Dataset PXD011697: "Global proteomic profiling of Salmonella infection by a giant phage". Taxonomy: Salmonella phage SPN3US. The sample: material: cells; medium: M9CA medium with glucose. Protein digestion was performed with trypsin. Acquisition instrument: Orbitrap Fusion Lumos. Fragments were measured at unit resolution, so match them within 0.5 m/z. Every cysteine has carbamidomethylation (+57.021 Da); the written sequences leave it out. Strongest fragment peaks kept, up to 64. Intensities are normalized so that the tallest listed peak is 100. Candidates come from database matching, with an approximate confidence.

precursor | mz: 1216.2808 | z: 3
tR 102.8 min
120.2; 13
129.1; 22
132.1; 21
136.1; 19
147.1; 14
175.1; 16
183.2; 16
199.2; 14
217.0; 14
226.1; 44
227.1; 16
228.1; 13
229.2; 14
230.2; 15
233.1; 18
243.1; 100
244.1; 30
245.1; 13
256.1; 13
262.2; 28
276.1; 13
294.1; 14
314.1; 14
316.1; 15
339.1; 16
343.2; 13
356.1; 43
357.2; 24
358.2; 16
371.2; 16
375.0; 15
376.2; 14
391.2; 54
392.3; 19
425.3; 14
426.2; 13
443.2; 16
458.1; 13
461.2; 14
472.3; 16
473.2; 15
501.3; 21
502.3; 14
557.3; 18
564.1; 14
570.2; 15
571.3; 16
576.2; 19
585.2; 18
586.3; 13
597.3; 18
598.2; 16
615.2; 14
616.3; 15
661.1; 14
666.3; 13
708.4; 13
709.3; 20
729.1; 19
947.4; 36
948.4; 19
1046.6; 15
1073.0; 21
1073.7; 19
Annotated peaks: [(147.1, "y1 +K"), (294.1, "y2 +F"), (391.2, "y3 +P"), (576.2, "y5 +GK"), (947.4, "y9"), (1046.6, "y10 +V"), (243.1, "b2 +NQ"), (356.1, "b3 +L"), (443.2, "b4 +S"), (129.1, "y1-H2O"), (276.1, "y2-H2O"), (501.3, "y4-H2O"), (226.1, "b2-NH3"), (339.1, "b3-NH3"), (120.2, "imm F"), (392.3, "y3 isotope"), (948.4, "y9 isotope")]
Proposed peptide: NQLSSNCDSIAALEPQFQNLQELVGSVQGKPFK
Conf.: 90%
PTMs: only the fixed ones
Elemental formula: C158H252N44O53S
Theoretical neutral mass: 3645.8097 Da
Error: +3.0 ppm
Bond coverage: 9 of 32
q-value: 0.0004
Protein match: Putative virion structural protein 5 (SPN3US_0051, G5DEE4)
Location: 21-53
Species: Salmonella phage
Observed mass: 3645.821 Da
Stretches of unproven order: N1-Q2, S5-L23, G25-Q28, G29-K30